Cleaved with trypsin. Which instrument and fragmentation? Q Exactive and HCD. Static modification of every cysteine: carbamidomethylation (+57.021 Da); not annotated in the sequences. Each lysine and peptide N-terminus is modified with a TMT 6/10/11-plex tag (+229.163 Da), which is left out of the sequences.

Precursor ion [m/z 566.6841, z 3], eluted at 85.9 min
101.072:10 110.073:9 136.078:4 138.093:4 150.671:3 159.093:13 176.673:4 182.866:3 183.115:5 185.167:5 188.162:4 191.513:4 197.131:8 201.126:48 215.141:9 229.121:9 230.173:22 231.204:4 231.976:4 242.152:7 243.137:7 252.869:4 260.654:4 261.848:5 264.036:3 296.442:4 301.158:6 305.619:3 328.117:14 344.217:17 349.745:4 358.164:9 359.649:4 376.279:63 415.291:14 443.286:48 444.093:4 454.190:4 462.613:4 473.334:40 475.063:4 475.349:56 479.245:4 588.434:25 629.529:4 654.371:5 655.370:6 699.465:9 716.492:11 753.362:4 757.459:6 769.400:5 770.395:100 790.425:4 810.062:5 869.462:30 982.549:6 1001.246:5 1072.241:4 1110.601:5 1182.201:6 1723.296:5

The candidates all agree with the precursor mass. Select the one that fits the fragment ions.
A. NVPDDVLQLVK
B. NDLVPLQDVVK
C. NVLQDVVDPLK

A; NVPDDVLQLVK. In terms of matched b and y ions, the counts are 12 for A, 3 for B and 3 for C.

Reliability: 99%
Fragment annotation:
imm(Q) 101.072
int(VP) 197.131
intact tag 230.173
int(LQ) 242.152
int(PDD) 328.117
b1 344.217
y1 376.279
y5^2+ 415.291
b2 443.286
y2 475.349
y3 588.434
b4 655.370
y4-NH3 699.465
y4 716.492
b5-NH3 753.362
b5 770.395
b6 869.462
b7 982.549
b8 1110.601